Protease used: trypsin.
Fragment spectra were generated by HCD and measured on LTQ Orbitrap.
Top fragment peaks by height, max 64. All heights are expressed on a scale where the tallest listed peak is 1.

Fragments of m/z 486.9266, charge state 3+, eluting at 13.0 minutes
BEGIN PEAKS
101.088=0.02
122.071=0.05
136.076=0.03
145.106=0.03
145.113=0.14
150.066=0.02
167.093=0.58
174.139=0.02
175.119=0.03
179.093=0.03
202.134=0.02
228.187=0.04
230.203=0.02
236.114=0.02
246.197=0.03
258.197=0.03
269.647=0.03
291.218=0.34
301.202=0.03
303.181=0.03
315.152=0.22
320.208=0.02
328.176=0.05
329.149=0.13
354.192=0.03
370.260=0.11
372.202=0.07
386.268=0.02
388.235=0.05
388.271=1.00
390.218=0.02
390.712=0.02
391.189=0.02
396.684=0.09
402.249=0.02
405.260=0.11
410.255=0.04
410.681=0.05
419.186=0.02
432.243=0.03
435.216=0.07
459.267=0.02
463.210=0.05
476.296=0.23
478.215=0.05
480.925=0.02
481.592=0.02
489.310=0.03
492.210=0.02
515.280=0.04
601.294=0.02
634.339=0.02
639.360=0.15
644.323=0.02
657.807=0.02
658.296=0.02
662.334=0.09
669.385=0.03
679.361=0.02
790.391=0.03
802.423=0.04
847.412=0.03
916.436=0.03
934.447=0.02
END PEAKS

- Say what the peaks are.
  y1 +K(+144.10) at 291.218, y2 +P at 388.271, y5 +GSH at 669.385, y9²⁺ at 601.294, b1 +(+144.10)-L at 258.197, b2 +C(+71.04) at 432.243, b4 +TE at 662.334, b5 +Q at 790.391, b6 +G at 847.412, b7 +S at 934.447, y2-H2O at 370.260, y6-H2O²⁺ at 390.218, y6-NH3²⁺ at 390.712, b3-H2O at 515.280, b4-H2O at 644.323, b7-H2O at 916.436, a1 at 230.203, a4 at 634.339, precursor-H2O³⁺ at 480.925

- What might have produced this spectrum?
  (+144.10)-LC(+71.04)TEQGSHPK(+144.10)
Assignment confidence: highly likely, 90%

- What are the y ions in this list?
  y1, y2, y5 and y9.

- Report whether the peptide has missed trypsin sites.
  There are none.